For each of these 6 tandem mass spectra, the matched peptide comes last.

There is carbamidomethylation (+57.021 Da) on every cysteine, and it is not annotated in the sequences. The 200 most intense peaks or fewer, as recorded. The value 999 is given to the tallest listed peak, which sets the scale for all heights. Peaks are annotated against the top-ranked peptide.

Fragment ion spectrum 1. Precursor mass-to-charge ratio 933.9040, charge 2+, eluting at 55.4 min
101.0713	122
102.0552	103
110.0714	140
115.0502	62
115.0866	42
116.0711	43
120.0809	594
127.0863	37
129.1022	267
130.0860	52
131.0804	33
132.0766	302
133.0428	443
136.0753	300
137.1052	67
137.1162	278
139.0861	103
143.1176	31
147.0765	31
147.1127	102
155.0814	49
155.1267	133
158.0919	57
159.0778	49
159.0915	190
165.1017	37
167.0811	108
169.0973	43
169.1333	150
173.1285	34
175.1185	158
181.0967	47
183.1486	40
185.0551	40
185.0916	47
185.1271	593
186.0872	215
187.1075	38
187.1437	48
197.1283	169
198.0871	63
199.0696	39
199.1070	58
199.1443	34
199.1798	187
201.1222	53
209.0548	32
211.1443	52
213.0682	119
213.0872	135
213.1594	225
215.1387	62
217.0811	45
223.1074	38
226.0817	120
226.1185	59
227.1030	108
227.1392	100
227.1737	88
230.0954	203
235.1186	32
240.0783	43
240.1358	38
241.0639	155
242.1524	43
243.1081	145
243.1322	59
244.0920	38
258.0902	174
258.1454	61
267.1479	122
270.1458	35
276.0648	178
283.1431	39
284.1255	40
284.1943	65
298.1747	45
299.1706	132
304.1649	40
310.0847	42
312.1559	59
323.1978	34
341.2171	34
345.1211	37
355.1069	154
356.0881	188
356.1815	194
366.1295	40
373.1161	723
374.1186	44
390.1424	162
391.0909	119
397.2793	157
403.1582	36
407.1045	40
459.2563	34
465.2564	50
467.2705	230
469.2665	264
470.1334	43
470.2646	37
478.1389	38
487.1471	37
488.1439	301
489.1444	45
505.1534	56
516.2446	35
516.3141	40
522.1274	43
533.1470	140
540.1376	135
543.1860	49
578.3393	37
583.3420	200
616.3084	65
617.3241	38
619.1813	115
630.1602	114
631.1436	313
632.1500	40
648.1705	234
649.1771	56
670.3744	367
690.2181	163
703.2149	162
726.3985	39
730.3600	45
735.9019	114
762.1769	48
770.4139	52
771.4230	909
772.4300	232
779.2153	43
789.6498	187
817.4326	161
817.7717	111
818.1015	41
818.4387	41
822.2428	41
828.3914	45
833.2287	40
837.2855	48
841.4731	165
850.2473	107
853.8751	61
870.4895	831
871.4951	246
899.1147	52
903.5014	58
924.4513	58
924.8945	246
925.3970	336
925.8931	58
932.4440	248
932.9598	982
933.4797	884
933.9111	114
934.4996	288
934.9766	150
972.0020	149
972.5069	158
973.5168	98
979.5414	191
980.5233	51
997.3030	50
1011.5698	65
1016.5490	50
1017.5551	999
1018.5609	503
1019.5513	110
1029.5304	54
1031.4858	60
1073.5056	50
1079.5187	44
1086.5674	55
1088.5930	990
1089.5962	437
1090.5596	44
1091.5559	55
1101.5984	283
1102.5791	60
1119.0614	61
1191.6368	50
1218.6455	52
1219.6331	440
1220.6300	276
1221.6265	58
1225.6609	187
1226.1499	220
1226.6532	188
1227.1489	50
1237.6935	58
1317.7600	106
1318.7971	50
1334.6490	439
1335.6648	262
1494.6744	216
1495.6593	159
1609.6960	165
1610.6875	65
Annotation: 1017.5551 = y9, 1088.5930 = y10, 771.4230 = y7, 870.4895 = y8, 373.1161 = b3, 120.0809 = immonium F, 185.1271 = y1, 1018.5609 = y9 isotope, 133.0428 = a1, 1219.6331 = y11, 1334.6490 = y12, 1089.5962 = y10 isotope, 670.3744 = y6, 925.3970 = precursor-NH3++, 488.1439 = internal PDCD, 1220.6300 = y11 isotope, 871.4951 = y8 isotope, 924.8945 = precursor-H2O++, 648.1705 = b5, 772.4300 = y7 isotope, 213.1594 = internal LV, 1494.6744 = y13, 230.0954 = a2, 583.3420 = y5, 276.0648 = internal DC, 258.0902 = b2, 1609.6960 = y14, 690.2181 = internal PDCDMA, 397.2793 = y3, 355.1069 = b3-H2O, 533.1470 = b4, 213.0872 = internal PD, 391.0909 = internal DCD, 619.1813 = internal PDCDM, 630.1602 = b5-H2O, 850.2473 = b7, 102.0552 = immonium E, 284.1943 = y2, 1610.6875 = y14 isotope, 215.1387 = internal EL-CO, 853.8751 = y15++, 243.1322 = internal EL, 1221.6265 = y11 2nd isotope, 925.8931 = precursor-NH3++ isotope, 649.1771 = b5 isotope, 505.1534 = a4, 201.1222 = internal VT, 997.3030 = b8, 185.0916 = internal PD-CO, 489.1444 = internal PDCD isotope, 374.1186 = b3 isotope, 522.1274 = internal DCDM, 779.2153 = b6, 240.0783 = b2-H2O, 407.1045 = internal CDM, 478.1389 = internal CDMA, 345.1211 = a3, 173.1285 = internal VT-CO
Best hit: CPDCDMAFVTSGELVR[Label:13C(6)15N(4)]
Estimated confidence: 0.99
Formula: C70[13C]6H121N17[15N]4O27S3 | Share of listed intensity explained: 48%

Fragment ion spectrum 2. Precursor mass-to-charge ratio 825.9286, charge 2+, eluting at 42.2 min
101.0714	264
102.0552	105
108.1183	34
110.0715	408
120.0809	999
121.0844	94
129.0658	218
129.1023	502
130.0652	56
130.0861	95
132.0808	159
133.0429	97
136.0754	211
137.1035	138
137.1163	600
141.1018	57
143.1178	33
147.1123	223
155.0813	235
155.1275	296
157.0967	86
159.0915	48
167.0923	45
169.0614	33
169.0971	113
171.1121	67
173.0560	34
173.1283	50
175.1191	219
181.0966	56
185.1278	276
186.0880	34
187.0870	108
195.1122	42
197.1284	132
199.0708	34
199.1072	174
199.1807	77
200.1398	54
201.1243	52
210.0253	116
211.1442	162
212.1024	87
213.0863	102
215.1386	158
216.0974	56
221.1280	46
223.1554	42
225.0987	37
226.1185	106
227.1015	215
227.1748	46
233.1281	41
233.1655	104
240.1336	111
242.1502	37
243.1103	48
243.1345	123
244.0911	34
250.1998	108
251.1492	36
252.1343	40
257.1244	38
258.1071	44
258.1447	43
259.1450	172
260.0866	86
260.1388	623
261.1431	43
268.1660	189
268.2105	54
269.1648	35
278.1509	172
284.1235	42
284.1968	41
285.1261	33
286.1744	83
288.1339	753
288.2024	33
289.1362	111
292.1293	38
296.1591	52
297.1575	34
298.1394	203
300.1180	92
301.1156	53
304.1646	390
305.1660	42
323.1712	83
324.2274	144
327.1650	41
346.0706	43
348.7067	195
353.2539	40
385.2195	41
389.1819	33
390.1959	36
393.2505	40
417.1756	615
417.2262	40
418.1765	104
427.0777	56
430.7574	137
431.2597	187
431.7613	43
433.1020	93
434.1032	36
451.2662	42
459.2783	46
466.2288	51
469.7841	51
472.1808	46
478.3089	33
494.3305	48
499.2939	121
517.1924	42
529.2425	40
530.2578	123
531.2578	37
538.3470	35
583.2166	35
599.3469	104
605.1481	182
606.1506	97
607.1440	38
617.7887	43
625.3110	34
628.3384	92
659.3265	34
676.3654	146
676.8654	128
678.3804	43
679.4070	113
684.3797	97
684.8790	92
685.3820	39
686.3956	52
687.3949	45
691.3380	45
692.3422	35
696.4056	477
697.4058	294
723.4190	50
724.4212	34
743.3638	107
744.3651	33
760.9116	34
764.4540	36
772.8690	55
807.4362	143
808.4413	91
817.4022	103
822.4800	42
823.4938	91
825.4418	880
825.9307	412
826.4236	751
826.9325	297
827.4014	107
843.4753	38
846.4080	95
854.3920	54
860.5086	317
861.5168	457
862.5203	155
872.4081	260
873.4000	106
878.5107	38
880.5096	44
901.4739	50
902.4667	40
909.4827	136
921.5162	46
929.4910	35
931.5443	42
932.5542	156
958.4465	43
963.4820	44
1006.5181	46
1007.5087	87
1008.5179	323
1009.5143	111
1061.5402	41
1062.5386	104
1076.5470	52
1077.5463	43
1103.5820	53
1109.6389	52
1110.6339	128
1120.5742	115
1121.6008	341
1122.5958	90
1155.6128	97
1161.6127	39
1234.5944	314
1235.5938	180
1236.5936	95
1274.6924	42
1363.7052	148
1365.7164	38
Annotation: 288.1339 = b2, 260.1388 = a2, 417.1756 = b3, 137.1163 = y1-H2O, 825.9307 = precursor++, 1121.6008 = y10, 1008.5179 = y9, 155.1275 = y1, 872.4081 = y8, 530.2578 = b4, 499.2939 = y5, 289.1362 = b2 isotope, 1009.5143 = y9 isotope, 240.1336 = internal GSL-H2O, 250.1998 = y2-H2O, 743.3638 = y7, 102.0552 = immonium E, 418.1765 = b3 isotope, 628.3384 = y6, 1122.5958 = y10 isotope, 268.2105 = y2, 854.3920 = y8-H2O, 1103.5820 = y10-H2O, 159.0915 = immonium W, 258.1447 = internal GSL, 261.1431 = a2 isotope, 531.2578 = b4 isotope, 389.1819 = a3, 744.3651 = y7 isotope
Best hit: TWEILK[Label:13C(6)15N(2)]EDESGSLK[Label:13C(6)15N(2)]
Estimated confidence: 0.99
Formula: C60[13C]12H115N13[15N]4O26 | Share of listed intensity explained: 23%

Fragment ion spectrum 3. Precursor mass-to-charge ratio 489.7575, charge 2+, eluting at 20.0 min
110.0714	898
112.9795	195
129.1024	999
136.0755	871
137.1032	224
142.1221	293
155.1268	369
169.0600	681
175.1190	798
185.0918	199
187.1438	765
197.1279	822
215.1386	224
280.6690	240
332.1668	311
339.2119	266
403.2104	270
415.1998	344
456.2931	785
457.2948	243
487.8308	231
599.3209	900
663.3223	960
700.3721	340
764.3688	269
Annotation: 663.3223 = y5, 136.0755 = immonium Y, 197.1279 = b2-H2O, 187.1438 = a2, 155.1268 = y1, 700.3721 = y6-CH4SO, 332.1668 = y5++, 403.2104 = y3, 764.3688 = y6, 339.2119 = y3-CH4SO, 215.1386 = b2
Best hit: ITTPYM[Oxidation]TK[Label:13C(6)15N(2)]
Estimated confidence: 0.98
Formula: C37[13C]6H71N7[15N]2O14S | Share of listed intensity explained: 44%

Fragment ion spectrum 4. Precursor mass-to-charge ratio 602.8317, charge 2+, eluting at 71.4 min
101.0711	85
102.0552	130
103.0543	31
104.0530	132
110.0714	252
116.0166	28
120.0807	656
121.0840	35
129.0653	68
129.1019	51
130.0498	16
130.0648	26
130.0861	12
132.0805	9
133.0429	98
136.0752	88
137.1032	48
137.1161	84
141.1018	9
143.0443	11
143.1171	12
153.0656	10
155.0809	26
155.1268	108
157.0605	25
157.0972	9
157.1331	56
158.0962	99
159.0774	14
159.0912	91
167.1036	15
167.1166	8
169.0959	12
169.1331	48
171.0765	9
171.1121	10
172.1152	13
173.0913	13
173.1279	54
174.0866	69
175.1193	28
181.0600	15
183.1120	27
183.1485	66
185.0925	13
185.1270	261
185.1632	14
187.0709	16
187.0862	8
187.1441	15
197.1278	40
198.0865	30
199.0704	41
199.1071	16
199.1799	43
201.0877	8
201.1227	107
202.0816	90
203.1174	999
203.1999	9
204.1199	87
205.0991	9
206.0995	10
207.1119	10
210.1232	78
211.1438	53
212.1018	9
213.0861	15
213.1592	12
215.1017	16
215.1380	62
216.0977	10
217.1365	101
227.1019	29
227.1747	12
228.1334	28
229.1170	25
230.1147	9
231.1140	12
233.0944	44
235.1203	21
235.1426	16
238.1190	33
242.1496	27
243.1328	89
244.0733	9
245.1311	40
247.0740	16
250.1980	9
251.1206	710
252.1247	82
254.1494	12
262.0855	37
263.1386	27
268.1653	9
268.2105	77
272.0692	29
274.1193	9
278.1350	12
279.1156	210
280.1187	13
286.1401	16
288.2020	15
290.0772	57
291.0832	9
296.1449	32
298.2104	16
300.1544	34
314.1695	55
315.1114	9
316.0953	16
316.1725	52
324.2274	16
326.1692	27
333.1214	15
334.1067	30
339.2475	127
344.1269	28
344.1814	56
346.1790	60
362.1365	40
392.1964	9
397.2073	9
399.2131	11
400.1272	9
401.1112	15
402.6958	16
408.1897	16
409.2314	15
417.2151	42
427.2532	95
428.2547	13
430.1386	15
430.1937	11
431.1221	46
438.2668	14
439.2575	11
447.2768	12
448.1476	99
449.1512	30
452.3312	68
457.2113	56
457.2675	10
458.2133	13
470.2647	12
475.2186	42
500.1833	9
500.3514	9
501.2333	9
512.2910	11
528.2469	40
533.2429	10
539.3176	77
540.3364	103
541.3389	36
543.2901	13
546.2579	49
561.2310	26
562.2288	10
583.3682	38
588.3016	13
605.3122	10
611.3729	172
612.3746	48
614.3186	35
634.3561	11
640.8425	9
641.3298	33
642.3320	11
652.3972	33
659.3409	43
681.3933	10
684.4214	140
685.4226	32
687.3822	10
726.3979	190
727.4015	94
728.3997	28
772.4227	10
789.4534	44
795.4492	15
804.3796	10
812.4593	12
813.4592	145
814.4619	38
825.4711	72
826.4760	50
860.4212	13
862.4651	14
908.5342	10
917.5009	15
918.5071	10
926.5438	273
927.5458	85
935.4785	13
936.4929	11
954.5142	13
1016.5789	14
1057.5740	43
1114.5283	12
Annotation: 251.1206 = a2, 120.0807 = immonium F, 926.5438 = y8, 279.1156 = b2, 813.4592 = y7, 684.4214 = y6, 104.0530 = immonium M, 102.0552 = immonium E, 339.2475 = y3, 155.1268 = y1, 927.5458 = y8 isotope, 137.1161 = y1-H2O, 252.1247 = a2 isotope, 268.2105 = y2, 452.3312 = y4, 346.1790 = internal TML, 344.1814 = internal LET, 417.2151 = internal TMLA, 475.2186 = internal MLET, 362.1365 = internal ETM, 814.4619 = y7 isotope, 583.3682 = y5, 121.0840 = immonium F isotope, 685.4226 = y6 isotope, 344.1269 = internal ETM-H2O, 326.1692 = internal LET-H2O, 298.2104 = internal LAL, 795.4492 = y7-H2O, 280.1187 = b2 isotope, 908.5342 = y8-H2O, 392.1964 = b3, 250.1980 = y2-H2O
Best hit: FMLETMLALK[Label:13C(6)15N(2)]
Estimated confidence: 0.99
Formula: C49[13C]6H93N9[15N]2O14S2 | Share of listed intensity explained: 35%

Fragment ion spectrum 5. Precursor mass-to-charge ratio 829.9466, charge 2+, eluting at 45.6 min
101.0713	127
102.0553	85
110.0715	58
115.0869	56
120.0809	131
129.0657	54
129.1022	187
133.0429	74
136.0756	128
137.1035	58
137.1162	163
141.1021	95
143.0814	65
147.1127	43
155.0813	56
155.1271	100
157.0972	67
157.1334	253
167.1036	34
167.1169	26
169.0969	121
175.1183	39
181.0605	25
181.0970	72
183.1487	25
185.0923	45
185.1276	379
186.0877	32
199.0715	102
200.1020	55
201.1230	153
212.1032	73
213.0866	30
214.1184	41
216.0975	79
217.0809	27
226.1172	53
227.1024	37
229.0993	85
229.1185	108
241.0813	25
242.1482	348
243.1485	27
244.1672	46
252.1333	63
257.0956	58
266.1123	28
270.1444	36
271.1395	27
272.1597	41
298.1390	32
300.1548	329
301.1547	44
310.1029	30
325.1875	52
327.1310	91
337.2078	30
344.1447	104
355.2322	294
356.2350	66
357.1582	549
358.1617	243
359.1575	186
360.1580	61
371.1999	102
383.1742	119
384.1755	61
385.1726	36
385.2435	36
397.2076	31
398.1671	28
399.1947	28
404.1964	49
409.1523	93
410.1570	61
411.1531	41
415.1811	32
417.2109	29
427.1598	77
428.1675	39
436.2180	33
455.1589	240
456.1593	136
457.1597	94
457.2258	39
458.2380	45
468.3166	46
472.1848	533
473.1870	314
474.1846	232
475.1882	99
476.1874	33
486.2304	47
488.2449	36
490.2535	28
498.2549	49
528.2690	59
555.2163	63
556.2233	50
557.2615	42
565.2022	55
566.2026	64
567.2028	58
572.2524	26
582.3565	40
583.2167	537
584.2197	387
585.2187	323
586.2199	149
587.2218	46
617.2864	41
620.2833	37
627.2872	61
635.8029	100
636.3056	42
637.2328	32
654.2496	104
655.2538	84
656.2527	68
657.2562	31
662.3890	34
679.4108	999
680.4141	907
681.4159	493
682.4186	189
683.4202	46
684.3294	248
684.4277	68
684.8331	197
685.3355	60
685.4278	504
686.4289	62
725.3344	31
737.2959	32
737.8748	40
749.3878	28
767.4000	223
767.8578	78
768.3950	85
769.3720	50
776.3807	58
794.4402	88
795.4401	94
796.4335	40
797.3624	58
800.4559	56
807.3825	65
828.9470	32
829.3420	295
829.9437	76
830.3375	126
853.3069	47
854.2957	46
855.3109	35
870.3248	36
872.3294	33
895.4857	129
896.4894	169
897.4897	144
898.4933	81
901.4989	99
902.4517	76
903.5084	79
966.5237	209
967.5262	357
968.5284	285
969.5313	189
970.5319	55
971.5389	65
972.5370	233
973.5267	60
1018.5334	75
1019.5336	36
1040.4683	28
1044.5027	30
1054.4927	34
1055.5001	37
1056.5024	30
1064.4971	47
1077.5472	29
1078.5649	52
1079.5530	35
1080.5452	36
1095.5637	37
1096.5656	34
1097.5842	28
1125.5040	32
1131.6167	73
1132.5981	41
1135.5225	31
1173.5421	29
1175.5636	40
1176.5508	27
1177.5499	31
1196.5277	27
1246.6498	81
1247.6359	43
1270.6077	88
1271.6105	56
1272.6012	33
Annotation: 185.1276 = b2, 300.1548 = b3, 157.1334 = a2, 767.4000 = y7, 137.1162 = y1-H2O, 371.1999 = y3, 155.1271 = y1, 102.0553 = immonium E, 1246.6498 = y11, 903.5084 = y8, 829.9437 = precursor++, 1018.5334 = y9, 1131.6167 = y10, 971.5389 = b9-H2O, 528.2690 = b5, 486.2304 = y4, 557.2615 = y5, 272.1597 = a3, 737.8748 = y13++, 1019.5336 = y9 isotope, 749.3878 = y7-H2O, 167.1169 = b2-H2O
Best hit: ALDIDLDK[Label:13C(6)15N(2)]PLADSEK[Label:13C(6)15N(2)]
Estimated confidence: 0.99
Formula: C59[13C]12H119N13[15N]4O27 | Share of listed intensity explained: 12%

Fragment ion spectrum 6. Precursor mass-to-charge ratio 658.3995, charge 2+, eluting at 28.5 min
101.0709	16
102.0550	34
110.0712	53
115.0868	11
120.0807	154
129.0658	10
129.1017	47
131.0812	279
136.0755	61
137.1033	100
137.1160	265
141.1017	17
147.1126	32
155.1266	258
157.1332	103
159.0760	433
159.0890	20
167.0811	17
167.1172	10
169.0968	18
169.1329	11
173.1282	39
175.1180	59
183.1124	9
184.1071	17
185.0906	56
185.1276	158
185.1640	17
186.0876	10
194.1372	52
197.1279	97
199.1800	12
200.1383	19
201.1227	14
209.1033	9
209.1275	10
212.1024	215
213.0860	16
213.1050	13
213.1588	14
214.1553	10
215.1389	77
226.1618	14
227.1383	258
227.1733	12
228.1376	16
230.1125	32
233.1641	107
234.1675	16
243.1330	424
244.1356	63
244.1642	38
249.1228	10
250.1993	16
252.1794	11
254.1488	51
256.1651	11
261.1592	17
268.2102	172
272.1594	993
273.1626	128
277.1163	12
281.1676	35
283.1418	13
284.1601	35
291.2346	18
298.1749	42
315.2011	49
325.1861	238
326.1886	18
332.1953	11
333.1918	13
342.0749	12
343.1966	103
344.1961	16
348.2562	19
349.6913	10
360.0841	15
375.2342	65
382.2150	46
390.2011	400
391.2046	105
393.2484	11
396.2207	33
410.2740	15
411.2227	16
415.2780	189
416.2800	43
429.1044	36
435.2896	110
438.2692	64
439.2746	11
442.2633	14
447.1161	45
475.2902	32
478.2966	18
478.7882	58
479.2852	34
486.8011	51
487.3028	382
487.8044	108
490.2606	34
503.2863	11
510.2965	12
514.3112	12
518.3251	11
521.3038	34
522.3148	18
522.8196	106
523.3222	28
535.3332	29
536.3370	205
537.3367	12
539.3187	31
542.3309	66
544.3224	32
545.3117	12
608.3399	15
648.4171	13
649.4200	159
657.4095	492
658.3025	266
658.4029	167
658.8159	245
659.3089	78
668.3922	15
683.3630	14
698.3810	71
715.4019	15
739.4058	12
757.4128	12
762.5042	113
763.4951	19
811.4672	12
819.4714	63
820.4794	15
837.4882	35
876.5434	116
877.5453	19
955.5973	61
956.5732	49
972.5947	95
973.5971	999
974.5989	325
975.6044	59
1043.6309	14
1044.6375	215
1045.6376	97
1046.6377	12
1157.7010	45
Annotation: 973.5971 = y9, 272.1594 = b3, 159.0760 = b2, 487.3028 = y9++, 974.5989 = y9 isotope, 131.0812 = a2, 137.1160 = y1-H2O, 155.1266 = y1, 325.1861 = b4-H2O, 212.1024 = internal PN, 1044.6375 = y10, 536.3370 = y5, 649.4200 = y6, 185.1276 = internal AL, 273.1626 = b3 isotope, 876.5434 = y8, 762.5042 = y7, 435.2896 = y4, 487.8044 = y9++ isotope, 522.8196 = y10++, 157.1332 = internal AL-CO, 343.1966 = b4, 197.1279 = internal LT-H2O, 1045.6376 = y10 isotope, 215.1389 = internal LT, 438.2692 = internal PNLL, 975.6044 = y9 2nd isotope, 478.7882 = y9-NH3++, 194.1372 = internal GK[Label:13C(6)15N(2)], 254.1488 = b3-H2O, 956.5732 = y9-NH3, 315.2011 = a4, 382.2150 = internal TSGK[Label:13C(6)15N(2)], 244.1642 = a3, 281.1676 = internal SGK[Label:13C(6)15N(2)], 479.2852 = y9-NH3++ isotope, 396.2207 = internal LAPN, 539.3187 = internal PNLLT, 523.3222 = y10++ isotope, 348.2562 = y3, 877.5453 = y8 isotope, 291.2346 = y2, 169.0968 = internal AP, 478.2966 = y9-H2O++, 326.1886 = b4-H2O isotope, 141.1017 = internal AP-CO, 184.1071 = internal PN-CO, 442.2633 = internal NLLT, 283.1418 = internal APN, 213.1050 = internal PN isotope, 227.1733 = internal LL, 199.1800 = internal LL-CO, 514.3112 = y10-NH3++, 1046.6377 = y10 2nd isotope, 537.3367 = y5 isotope, 256.1651 = internal ALA, 518.3251 = y5-H2O, 439.2746 = internal PNLL isotope
Best hit: SALAPNLLTSGK[Label:13C(6)15N(2)]K[Label:13C(6)15N(2)]
Estimated confidence: 0.99
Formula: C45[13C]12H102N12[15N]4O18 | Share of listed intensity explained: 58%

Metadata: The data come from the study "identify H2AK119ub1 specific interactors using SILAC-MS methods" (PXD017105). Sample from Homo sapiens. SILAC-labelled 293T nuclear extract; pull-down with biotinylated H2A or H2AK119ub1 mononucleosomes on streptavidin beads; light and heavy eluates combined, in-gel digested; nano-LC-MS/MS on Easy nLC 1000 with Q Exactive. Sample conditions: strain: HEK293T; material: nuclear extract pull-down; extract: mononucleosome pull-down, in-gel digest; bait: H2AK119ub1 mononucleosome and unmodified H2A mononucleosome mixed. The proteins were cleaved with trypsin. MS/MS on Q Exactive, fragmentation by HCD.